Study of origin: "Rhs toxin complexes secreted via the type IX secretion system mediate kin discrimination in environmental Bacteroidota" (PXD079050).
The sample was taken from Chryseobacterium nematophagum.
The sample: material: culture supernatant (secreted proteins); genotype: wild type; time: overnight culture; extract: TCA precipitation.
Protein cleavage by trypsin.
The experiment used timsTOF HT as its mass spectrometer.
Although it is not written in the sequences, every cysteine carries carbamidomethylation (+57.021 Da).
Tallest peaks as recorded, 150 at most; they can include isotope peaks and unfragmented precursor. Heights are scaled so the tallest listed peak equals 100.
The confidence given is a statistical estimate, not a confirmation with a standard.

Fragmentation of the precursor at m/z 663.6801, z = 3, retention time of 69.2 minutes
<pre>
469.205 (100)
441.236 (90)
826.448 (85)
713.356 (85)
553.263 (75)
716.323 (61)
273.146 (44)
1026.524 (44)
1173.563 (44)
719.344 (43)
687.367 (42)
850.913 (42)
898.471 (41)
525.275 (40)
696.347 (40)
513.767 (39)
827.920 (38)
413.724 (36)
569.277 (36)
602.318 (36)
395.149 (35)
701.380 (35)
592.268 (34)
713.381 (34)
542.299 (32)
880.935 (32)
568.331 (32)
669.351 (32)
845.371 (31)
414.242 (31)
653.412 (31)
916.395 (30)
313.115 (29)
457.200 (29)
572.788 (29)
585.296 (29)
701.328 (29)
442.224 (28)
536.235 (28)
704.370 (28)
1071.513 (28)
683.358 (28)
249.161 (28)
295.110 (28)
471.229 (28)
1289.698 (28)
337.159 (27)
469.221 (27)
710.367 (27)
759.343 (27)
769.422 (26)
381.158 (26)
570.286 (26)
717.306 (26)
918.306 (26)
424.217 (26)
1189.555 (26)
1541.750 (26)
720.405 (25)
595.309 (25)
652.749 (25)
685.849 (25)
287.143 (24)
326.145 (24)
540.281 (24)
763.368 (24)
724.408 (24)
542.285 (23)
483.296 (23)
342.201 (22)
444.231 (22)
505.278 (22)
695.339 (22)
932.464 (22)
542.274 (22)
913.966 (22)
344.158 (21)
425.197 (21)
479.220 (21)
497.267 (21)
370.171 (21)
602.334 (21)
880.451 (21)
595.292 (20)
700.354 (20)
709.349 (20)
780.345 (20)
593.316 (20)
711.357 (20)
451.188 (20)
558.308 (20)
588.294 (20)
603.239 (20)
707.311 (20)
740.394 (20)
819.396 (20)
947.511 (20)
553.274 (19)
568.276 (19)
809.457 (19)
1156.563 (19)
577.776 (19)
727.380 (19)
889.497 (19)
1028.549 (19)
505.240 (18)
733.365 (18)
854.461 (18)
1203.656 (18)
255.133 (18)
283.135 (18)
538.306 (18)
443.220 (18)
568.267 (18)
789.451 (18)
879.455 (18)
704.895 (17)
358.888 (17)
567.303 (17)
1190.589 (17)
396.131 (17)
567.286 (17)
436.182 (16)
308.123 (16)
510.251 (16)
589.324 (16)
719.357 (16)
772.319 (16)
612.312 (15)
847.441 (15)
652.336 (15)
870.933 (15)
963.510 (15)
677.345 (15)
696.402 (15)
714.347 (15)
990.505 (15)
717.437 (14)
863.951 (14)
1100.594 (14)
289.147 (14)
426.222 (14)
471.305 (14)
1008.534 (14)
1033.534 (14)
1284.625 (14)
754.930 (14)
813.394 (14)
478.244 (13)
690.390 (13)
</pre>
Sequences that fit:
1. GAATNAVQIAEYIVENNLV (confidence 90%)
PTMs: none | Chemical formula: C87H141N23O30 | Calculated mass: 1988.0215 Da | Error: -1.5 ppm | Matched intensity: 15% | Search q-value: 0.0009 | Neutral mass: 1988.018 Da
Fragment matches: 283.135 b4-H2O | 442.224 y4-NH3 | 469.205 b6-NH3 | 567.286 b7-H2O | 568.276 b7-NH3 | 585.296 b7 | 588.294 y5 | 669.351 y6-H2O | 687.367 y6 | 695.339 b8-H2O | 713.356 b8 | 826.448 b9 | 879.455 b10-H2O | 880.451 b10-NH3 | 963.510 y8 | 1026.524 b11